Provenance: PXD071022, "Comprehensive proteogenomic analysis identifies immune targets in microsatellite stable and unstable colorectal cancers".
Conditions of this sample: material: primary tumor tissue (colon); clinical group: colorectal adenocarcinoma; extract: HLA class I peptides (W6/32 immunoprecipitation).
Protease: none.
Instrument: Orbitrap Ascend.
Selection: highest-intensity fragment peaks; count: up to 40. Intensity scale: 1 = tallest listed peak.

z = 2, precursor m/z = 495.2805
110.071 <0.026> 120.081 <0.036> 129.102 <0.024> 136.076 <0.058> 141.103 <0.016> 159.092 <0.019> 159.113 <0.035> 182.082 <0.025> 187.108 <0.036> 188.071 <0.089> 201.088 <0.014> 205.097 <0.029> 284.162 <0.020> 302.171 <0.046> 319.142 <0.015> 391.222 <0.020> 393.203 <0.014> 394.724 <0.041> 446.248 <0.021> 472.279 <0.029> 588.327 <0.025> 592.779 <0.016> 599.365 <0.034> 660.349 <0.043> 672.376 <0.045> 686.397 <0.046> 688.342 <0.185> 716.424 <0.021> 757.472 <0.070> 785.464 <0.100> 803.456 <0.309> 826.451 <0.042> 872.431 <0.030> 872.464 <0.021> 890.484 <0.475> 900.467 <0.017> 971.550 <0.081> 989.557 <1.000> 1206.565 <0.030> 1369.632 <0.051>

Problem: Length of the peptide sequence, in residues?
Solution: 8 amino acid residues.

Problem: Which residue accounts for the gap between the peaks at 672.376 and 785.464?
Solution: That is a gap of 113.088, so it matches leucine or isoleucine (L/I) (residue mass 113.084).

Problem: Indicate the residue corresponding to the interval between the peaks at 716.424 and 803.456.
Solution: The step is 87.032; serine (S) has residue mass 87.032 and matches it.

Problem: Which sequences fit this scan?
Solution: VSSKRNLW - firm

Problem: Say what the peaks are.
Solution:
989.557,precursor+
890.484,y7+
803.456,y6+
785.464,b7+
757.472,a7+
672.376,b6+
187.108,b2+
159.113,a2+
205.097,y1+
588.327,y4+
716.424,y5+
159.092,immonium W

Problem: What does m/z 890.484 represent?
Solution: You are looking at y7+ at m/z 890.484, which corresponds to the last 7 residues (SSKRNLW), charge 1+.

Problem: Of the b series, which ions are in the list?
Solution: b2, b6 and b7.

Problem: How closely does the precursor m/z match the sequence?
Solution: The mass error is +1.0 ppm, as the calculated m/z is 495.2800.

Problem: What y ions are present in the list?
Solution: y1, y4, y5, y6 and y7.